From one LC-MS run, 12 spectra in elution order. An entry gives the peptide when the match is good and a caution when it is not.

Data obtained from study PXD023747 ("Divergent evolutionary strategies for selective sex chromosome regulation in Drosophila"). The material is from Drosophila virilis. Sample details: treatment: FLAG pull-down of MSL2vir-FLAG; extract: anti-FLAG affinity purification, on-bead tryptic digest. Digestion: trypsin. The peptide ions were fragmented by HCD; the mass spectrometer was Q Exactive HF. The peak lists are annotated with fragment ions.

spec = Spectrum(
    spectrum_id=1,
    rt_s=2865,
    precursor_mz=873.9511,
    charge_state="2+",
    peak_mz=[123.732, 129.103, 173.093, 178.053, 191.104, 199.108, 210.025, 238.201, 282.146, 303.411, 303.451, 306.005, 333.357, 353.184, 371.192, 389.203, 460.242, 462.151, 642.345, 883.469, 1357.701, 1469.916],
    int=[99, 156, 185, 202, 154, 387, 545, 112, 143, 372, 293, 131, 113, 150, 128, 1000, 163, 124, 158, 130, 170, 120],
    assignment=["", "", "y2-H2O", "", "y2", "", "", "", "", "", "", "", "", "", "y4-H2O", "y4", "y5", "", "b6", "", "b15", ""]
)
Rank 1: LKEEAAATTSAAAAAPTTA as its M+1 isotope, 60%; alternatively another sequence or form, 40%

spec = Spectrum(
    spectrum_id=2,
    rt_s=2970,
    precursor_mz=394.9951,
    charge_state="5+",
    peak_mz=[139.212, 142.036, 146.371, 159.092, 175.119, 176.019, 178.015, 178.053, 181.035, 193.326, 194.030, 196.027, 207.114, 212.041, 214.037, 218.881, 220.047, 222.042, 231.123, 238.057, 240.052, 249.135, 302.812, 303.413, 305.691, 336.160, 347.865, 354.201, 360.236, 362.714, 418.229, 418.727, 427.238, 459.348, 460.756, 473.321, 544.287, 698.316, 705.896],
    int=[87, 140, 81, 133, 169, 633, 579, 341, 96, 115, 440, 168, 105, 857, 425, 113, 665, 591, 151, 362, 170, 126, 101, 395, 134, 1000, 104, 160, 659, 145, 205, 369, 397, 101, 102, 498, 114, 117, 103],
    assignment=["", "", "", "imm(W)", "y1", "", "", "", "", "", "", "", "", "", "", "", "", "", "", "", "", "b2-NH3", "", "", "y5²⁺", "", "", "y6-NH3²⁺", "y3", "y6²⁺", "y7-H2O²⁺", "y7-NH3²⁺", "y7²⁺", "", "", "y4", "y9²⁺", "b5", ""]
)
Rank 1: KHMWDANSFENHIKGR as its M+1 isotope, 95%
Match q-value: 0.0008

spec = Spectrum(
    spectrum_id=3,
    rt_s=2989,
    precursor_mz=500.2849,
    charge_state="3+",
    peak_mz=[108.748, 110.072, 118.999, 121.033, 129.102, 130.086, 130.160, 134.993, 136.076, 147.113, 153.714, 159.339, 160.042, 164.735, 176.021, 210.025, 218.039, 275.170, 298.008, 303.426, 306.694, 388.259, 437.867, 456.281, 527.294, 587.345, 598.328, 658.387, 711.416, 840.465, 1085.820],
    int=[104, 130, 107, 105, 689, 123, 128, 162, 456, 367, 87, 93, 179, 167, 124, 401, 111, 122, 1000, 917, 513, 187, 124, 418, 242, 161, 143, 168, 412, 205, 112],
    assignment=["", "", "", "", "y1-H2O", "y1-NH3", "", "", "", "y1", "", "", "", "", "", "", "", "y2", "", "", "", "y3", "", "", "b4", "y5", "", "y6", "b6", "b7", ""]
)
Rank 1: LQRELAEAAQLQK as its M+1 isotope, 99%
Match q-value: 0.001

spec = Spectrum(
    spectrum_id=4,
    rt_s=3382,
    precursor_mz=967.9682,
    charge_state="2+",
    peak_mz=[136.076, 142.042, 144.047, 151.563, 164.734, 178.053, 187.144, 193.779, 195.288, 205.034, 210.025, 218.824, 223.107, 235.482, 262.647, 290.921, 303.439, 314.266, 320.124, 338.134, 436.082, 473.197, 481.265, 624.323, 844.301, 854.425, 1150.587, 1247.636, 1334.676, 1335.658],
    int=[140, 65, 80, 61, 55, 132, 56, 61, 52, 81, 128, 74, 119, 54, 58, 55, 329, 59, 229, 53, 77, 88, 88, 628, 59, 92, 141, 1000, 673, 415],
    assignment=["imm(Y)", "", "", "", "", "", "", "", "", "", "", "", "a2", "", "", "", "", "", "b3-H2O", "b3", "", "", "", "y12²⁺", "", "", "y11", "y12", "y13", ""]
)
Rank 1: YSSYVSPPAQSYITGASR as its M+1 isotope, 90%
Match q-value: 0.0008

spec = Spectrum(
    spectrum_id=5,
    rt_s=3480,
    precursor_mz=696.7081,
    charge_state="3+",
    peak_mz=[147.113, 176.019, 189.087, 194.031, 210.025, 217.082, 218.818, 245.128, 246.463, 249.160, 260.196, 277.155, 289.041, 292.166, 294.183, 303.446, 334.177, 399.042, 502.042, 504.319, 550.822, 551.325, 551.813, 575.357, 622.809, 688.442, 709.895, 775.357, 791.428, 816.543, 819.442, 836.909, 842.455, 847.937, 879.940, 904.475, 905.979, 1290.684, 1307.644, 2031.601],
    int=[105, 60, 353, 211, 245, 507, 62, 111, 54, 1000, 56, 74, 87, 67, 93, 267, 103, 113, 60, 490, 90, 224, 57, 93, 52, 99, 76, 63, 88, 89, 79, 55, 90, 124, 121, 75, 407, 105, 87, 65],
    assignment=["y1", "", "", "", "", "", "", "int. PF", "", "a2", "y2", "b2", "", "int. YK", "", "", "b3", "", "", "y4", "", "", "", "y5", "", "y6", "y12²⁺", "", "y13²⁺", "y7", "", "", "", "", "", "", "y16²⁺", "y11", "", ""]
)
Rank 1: YIGATYKC[+57.0215]DAQKLAPFIK as its M+1 isotope, 99%
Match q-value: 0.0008

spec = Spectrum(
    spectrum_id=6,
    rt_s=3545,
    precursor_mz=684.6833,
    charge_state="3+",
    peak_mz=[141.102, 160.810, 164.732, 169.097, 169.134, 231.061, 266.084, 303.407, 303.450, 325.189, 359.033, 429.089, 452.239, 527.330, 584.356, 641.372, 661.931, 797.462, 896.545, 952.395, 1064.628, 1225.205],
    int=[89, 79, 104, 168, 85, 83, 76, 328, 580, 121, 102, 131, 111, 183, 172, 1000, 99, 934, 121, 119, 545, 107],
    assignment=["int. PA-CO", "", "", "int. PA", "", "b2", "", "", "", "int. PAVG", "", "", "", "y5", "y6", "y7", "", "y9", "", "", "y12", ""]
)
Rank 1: DDGQSAVESVPAVGVGGPVVGR, 90%
Mass error: -0.1 ppm
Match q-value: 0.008

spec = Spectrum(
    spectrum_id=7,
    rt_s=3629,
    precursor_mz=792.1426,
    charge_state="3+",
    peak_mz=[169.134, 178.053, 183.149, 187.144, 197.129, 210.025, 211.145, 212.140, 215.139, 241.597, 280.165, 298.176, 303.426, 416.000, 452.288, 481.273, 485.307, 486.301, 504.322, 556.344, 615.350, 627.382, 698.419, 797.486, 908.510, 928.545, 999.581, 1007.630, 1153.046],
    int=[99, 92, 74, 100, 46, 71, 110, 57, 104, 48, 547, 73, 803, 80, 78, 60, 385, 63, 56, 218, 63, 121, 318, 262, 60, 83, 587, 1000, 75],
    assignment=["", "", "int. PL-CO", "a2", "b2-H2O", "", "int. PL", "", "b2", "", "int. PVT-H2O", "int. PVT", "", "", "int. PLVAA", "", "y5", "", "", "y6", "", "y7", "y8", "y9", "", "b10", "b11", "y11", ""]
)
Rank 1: TLVAKATTAAAPVTAPLVAAAPVAAK, 90%
Mass error: +2.7 ppm
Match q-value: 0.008

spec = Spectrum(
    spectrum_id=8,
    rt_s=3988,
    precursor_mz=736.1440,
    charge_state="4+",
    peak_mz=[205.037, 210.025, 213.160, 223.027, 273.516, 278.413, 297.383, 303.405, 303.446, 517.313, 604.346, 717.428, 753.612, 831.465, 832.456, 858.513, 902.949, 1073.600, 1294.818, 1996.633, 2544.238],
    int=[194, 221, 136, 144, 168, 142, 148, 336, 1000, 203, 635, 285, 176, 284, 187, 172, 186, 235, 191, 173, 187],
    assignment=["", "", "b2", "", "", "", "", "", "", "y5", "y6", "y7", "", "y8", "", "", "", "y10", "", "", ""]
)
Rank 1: VITSNTKLPEEAELDVQELNLSSAALR as its M+1 isotope, 55%; alternatively another sequence or form, 45%

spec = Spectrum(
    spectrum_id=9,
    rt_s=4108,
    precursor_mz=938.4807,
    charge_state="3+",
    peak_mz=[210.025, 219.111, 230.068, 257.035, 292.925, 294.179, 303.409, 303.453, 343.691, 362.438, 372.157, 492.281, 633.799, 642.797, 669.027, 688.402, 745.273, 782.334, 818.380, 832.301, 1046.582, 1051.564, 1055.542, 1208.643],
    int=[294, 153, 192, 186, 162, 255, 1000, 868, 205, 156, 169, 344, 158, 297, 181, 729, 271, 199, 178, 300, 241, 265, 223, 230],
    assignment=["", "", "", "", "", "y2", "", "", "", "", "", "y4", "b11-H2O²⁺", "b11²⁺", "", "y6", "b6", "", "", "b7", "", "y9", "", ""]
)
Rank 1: RNDDEDSPNKLYTLVTYVPVPTFK as its M+2 isotope, 90%
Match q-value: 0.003

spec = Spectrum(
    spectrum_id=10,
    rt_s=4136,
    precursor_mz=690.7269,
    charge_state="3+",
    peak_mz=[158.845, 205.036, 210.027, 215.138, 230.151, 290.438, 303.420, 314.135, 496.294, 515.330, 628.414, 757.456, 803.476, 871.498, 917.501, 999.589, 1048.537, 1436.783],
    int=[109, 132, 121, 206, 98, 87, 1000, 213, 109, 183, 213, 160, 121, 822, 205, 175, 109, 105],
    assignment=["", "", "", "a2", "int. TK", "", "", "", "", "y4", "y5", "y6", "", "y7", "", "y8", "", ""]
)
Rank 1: ELTKQLDELKNELLNLR as its M+1 isotope, 90%
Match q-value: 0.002

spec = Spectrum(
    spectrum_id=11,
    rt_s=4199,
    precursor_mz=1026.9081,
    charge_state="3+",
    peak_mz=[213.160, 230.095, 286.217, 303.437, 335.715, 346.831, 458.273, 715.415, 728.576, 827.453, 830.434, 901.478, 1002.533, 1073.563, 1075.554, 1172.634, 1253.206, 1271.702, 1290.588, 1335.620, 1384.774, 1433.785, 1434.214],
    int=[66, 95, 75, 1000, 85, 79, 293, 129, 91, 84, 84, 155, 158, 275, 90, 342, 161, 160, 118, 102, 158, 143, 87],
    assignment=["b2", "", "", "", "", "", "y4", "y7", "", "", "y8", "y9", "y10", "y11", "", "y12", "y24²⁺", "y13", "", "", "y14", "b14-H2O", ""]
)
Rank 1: LVGDTSPINVNVLENKLVVATADASVPVSR as its M+1 isotope, 90%
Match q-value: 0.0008

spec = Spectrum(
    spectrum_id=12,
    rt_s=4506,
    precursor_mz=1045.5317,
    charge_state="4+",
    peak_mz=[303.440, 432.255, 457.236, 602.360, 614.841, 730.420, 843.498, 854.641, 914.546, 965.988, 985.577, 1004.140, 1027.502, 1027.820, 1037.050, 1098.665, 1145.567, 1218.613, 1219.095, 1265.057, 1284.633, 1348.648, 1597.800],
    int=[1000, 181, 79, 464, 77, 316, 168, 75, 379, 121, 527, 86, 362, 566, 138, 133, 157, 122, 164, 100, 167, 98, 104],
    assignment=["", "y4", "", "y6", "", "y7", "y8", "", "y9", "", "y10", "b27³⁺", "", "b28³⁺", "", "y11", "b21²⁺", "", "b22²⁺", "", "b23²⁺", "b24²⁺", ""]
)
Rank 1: IKAEGYTEQDIALRN[+0.9840]DLAASEFMQAENALAALQGIGSIR, 50%; alternatively IKAEGYTEQ[+0.9840]DIALRNDLAASEFMQAENALAALQGIGSIR, 15%; alternatively IKAEGYTEQDIALRNDLAASEFMQ[+0.9840]AENALAALQGIGSIR, 5%; alternatively another sequence or form, 30%
Too few site-determining ions to place the modification firmly.